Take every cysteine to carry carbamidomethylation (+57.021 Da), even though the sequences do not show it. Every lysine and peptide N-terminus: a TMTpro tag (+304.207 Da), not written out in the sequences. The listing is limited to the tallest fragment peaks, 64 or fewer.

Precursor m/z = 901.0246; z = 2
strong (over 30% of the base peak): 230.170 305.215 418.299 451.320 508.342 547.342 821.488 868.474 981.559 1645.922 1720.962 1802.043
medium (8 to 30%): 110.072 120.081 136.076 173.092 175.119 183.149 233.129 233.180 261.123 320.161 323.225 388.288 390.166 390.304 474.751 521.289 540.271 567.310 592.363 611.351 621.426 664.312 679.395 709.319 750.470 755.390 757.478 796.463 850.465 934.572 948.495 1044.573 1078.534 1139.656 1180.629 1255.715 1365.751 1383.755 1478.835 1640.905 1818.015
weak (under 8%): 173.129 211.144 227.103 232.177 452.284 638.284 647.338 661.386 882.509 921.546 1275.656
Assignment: LEPIYMELGK
Conf.: high, 99%
Also possible: none close
Monoisotopic mass: 1800.0352 Da
Intensity explained: 25%
Cleavages seen: 7 of 9
Organism: Python bivittatus
Measured neutral mass: 1800.035 Da
Residues whose order the peaks leave open: P3-I4, Y5-M6
Labelled peaks: y1 (451.320) | y2 (508.342) | y3 (621.426) | y4 (750.470) | y6 (1044.573) | y9 (1383.755) | b1 (418.299) | b2 (547.342) | b4 (757.478) | b7 (1180.629) | y7-18 (1139.656) | y9-18 (1365.751) | a1 (390.304) | immonium Y (136.076) | whole tag (305.215)

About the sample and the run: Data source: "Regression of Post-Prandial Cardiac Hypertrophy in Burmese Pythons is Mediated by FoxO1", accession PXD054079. Organism(s): Python bivittatus. Sample conditions: material: heart ventricle tissue; mixed: pooled feeding timepoints (TMT multiplex). Protease: trypsin. Analysis was carried out on Q Exactive HF-X. Note that fragments of known charge are reported as if singly charged.